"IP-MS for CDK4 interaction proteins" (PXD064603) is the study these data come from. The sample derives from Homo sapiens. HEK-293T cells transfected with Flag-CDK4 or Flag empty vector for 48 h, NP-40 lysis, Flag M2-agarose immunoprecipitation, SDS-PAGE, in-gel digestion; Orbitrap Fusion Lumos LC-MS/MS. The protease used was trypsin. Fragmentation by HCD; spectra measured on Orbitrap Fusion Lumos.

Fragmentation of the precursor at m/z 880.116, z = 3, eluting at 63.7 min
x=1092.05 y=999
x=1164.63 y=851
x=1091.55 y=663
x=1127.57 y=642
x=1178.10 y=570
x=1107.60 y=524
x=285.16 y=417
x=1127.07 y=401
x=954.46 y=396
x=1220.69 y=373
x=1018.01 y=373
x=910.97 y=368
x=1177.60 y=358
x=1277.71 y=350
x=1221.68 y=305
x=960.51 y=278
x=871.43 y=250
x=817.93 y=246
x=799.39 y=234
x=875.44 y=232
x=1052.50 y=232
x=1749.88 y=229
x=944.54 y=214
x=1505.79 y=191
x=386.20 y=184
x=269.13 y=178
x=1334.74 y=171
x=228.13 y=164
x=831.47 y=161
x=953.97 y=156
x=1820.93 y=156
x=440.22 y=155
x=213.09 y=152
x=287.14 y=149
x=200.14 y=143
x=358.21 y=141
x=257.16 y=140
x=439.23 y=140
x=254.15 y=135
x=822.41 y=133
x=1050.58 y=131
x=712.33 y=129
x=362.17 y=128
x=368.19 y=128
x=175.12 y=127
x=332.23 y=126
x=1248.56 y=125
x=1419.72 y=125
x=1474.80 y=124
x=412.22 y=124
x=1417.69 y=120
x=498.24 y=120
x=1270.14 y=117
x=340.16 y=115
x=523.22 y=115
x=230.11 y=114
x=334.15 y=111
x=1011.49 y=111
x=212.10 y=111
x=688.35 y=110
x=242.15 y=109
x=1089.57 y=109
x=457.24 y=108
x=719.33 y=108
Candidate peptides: {"VGQTAFDVADEDILGYLEELQK(+57.02)K": "55%", "VGQTAFDVADEDILGYLE(+57.02)ELQKK": "5%", "VGQTAFDVADEDILGYLEE(+57.02)LQKK": "5%"}
The doubt is over which residue is modified.
Observed mass: 2637.326 Da
Fragment ions under the best match:
m/z 212.10: internal-QT-H2O
m/z 230.11: internal-QT
m/z 242.15: internal-LQ
m/z 257.16: a3
m/z 269.13: internal-GQT-H2O
m/z 285.16: b3
m/z 287.14: internal-GQT
m/z 332.23: y2
m/z 362.17: internal-FDV
m/z 368.19: b4-H2O
m/z 386.20: b4
m/z 439.23: b5-H2O
m/z 440.22: b5-NH3
m/z 457.24: b5
m/z 719.33: b7
m/z 817.93: y13²⁺
m/z 831.47: y6
m/z 871.43: b9-H2O
m/z 875.44: y14²⁺
m/z 910.97: y15²⁺
m/z 944.54: y7
m/z 960.51: y16²⁺
m/z 1018.01: y17²⁺
m/z 1091.55: y18²⁺
m/z 1092.05: y18²⁺ iso1
m/z 1107.60: y8
m/z 1127.07: y19²⁺
m/z 1127.57: y19²⁺ iso1
m/z 1164.63: y9
m/z 1177.60: y20²⁺
m/z 1178.10: y20²⁺ iso1
m/z 1248.56: b12
m/z 1270.14: y22²⁺
m/z 1277.71: y10
m/z 1749.88: y14
m/z 1820.93: y15